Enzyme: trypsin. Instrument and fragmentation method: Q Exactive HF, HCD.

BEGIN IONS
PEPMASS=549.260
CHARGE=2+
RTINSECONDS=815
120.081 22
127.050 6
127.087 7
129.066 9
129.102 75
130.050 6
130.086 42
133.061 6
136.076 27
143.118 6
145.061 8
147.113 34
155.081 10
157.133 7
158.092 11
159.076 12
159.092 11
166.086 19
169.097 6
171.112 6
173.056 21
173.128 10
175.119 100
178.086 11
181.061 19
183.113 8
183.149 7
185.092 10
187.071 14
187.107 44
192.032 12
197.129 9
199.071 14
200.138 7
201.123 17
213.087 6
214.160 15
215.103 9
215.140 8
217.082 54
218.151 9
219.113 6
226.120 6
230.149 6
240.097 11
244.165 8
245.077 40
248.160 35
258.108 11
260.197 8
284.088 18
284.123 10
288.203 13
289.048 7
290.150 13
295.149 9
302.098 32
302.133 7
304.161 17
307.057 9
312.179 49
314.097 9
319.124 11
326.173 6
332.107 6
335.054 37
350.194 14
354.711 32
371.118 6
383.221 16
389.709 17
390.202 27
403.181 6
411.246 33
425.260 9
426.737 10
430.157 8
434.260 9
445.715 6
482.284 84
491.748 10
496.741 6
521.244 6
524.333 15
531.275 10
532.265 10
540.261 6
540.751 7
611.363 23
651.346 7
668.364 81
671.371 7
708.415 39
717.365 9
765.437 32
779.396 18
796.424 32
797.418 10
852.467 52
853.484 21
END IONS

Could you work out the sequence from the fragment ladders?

The precursor is at m/z 549.260, its charge is 2+, and its neutral mass is 1096.505 Da.

y ladder (C-terminus first), start = water + proton (19.018):
y1 175.119: +156.101 = R
y2 312.179: +137.060 = H
y3 425.260: +113.081 = L/I
y4 482.284: +57.024 = G
y5 668.364: +186.080 = W
y6 796.424: +128.060 = Q
Delta (MH+ - last y): 301.09 = a gap that fits D + W (order open)

b ladder, read from the N-terminal end, beginning with a proton (1.007):
b2 173.056: +172.049 = a gap that fits D + G (order open)
b3 302.098: +129.042 = E
b4 430.157: +128.059 = Q

From these steps alone: [172.049]EQWGLHR. L = Leu or Ile.

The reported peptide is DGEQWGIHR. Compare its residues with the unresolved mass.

- DG: calculated 172.048, observed 172.049
Peptide mass: 1096.505 Da (calculated).

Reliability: 99%
Annotation: 145.06 [a(2)+] | 158.09 [y(1)-NH3+] | 159.09 [Imm-W] | 173.06 [b(2)+] | 175.12 [y(1)+] | 284.09 [b(3)-H2O+] | 295.15 [y(2)-NH3+] | 302.10 [b(3)+] | 312.18 [y(2)+] | 326.17 [y(5)-NH3++] | 390.20 [y(6)-NH3++] | 425.26 [y(3)+] | 430.16 [b(4)+] | 482.28 [y(4)+] | 491.75 [y(8)++] | 540.26 [parent-H2O++] | 540.75 [parent-NH3++] | 668.36 [y(5)+] | 779.40 [y(6)-NH3+] | 796.42 [y(6)+]